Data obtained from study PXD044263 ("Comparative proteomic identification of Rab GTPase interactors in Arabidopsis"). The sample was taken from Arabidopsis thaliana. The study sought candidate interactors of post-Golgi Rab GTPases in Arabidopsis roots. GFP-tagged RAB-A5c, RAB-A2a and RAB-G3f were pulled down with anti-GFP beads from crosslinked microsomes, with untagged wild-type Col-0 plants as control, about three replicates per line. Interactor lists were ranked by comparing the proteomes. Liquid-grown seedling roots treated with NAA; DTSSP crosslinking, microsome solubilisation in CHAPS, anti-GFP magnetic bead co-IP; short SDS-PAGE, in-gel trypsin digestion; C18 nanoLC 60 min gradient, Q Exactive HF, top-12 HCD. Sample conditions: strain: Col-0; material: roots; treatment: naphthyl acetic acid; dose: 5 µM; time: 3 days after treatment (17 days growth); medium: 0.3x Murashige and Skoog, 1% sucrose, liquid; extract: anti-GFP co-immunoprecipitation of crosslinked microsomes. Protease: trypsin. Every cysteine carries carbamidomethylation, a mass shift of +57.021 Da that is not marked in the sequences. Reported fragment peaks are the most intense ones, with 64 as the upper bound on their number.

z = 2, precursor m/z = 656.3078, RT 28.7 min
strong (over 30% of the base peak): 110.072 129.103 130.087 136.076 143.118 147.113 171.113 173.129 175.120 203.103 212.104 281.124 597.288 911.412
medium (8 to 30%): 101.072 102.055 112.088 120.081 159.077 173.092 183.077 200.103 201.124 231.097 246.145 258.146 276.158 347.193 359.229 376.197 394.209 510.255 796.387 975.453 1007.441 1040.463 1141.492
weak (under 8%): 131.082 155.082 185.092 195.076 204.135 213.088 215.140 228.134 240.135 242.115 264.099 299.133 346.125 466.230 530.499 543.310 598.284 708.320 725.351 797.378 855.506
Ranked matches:
1. VATEDAQSYAEK (confidence 0.99)
Formula: C55H86N14O23
Calculated monoisotopic mass: 1310.5990 Da
Intensity explained: 63%
Backbone bonds with an ion: 10 of 11
Precursor neutral mass: 1310.601 Da
Interpreted peaks: y1-H2O at 129.103; a2 at 143.118; y1 at 147.113; b2 at 171.113; y5 at 597.288; y8 at 911.412; imm Y at 136.076; y1-NH3 at 130.087; internal TE-CO at 203.103; y7 at 796.387; y3 at 347.193; internal AQ at 200.103; y2-H2O at 258.146; internal AT at 173.092; y9 at 1040.463; y4 at 510.255; y10 at 1141.492; imm Q at 101.072; internal TE at 231.097; imm E at 102.055; y2 at 276.158; y6 at 725.351; internal TE-H2O at 213.088; internal TED at 346.125; internal AT-H2O at 155.082; y6-NH3 at 708.320